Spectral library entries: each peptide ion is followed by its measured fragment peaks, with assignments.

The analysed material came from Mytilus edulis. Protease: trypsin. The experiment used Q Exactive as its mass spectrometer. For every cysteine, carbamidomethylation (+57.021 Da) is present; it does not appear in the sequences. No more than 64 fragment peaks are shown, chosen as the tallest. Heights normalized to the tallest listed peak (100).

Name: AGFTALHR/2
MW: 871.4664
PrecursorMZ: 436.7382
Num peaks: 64
69.070 4
70.065 21
72.081 27
74.060 7 imm(T)
84.045 12
84.081 26
86.096 88 imm(L/I)
88.039 3
101.071 4 a2+
101.107 2
102.055 7
110.071 27 imm(H)
116.070 1
120.080 100 imm(F)
129.065 5 b2+
129.102 41
130.086 10
136.075 10
138.065 2
147.112 15
158.092 3 y1-NH3+
159.112 3
169.133 3
173.091 3 int(TA)
173.127 4
175.118 30 y1+
177.101 7 int(GF-CO)
193.096 1
195.086 3
196.144 4
197.128 5
199.180 10
201.122 3
205.096 3 int(GF)
212.138 2
221.127 4 int(FT-CO)
226.117 3
226.154 3
230.149 5
231.111 3 int(FT-H2O)
233.163 3
239.113 7
244.164 20
249.122 3 int(FT)
251.148 3 int(LH)
263.102 3
290.170 4 y5-H2O++
295.150 3 y2-NH3+
299.176 3 y5++
312.176 10 y2+
336.189 3
376.254 2
392.214 3 y7-H2O++
425.260 12 y3+
491.281 5
496.297 23 y4+
530.329 2
536.208 4
554.218 9
597.344 26 y5+
639.345 4
645.316 3
744.412 3 y6+
801.430 4 y7+
How sure: 99%

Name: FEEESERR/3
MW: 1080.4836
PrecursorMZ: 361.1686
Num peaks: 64
84.045 20 imm(E-H2O)
84.081 18
86.097 9
101.071 3
102.055 14 imm(E)
103.054 5
104.053 7
110.071 6
112.087 8 imm(R-NH3)
115.087 4
116.071 2
120.081 100 imm(F)
129.066 2
129.102 14
130.086 2
136.076 2
147.113 3
158.092 3 y1-NH3+
166.113 9 y2++
167.081 2
169.133 2
175.119 18 y1+
186.091 3
195.074 4
195.113 2
197.128 2
203.607 2
213.086 4
215.114 1
231.096 6 int(EE-CO)
232.140 17
239.150 3
241.082 5 int(EE-H2O)
249.123 8 a2+
259.092 2 int(EE)
274.150 7 y4++
305.176 2
314.192 3 y2-NH3+
329.664 2 y5-H2O++
331.220 3 y2+
338.672 8 y5++
347.169 2
365.186 4
388.201 2
394.187 6 y6-H2O++
403.192 18 y6++
414.719 5
443.236 2 y3-NH3+
458.709 12 y7-H2O++
463.245 10
467.714 23 y7++
518.761 2
527.766 2
530.266 7 y4-NH3+
547.294 2 y4+
573.260 6
583.286 2
591.795 3
597.297 2
609.348 2
641.308 2
659.311 4 y5-NH3+
694.352 4
778.317 2
How sure: 99%